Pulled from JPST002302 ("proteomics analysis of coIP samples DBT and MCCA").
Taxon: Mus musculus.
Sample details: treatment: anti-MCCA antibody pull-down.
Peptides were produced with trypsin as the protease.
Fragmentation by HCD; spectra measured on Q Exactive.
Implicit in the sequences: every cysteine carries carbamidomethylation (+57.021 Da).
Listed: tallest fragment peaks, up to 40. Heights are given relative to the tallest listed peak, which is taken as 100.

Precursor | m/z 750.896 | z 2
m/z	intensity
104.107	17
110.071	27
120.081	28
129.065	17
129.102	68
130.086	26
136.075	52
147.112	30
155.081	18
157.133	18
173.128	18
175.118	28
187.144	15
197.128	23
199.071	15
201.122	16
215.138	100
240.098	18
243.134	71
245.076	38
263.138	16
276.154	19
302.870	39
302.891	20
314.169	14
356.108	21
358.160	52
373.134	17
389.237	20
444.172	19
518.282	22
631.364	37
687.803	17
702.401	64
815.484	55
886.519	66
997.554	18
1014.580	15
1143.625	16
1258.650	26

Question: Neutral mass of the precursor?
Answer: In daltons, 1499.777, from (m/z − 1.00728) × 2.

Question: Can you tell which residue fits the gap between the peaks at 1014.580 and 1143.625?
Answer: Measured gap 129.045 versus residue mass 129.043: a match to glutamate (E).

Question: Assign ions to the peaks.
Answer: 147.112 y1+ | 276.154 y2+ | 389.237 y3+ | 518.282 y4+ | 631.364 y5+ | 702.401 y6+ | 815.484 y7+ | 886.519 y8+ | 1014.580 y9+ | 1143.625 y10+ | 1258.650 y11+ | 243.134 b2+ | 358.160 b3+ | 129.102 y1-H2O+ | 130.086 y1-NH3+ | 997.554 y9-NH3+ | 215.138 a2+ | 245.076 internal-ED | 314.169 internal-ALQ(deam) | 373.134 internal-DEQ | 444.172 internal-DEQA

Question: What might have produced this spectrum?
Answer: IEDEQALALQ(deam)LQ(deam)K
Est. probability: 0.99

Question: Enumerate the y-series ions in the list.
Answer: y1, y2, y3, y4, y5, y6, y7, y8, y9, y10 and y11.

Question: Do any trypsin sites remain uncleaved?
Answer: The peptide contains none.

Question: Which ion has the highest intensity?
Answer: m/z 215.138 represents a2+, namely the first 2 residues (IE), charge 1+, minus CO.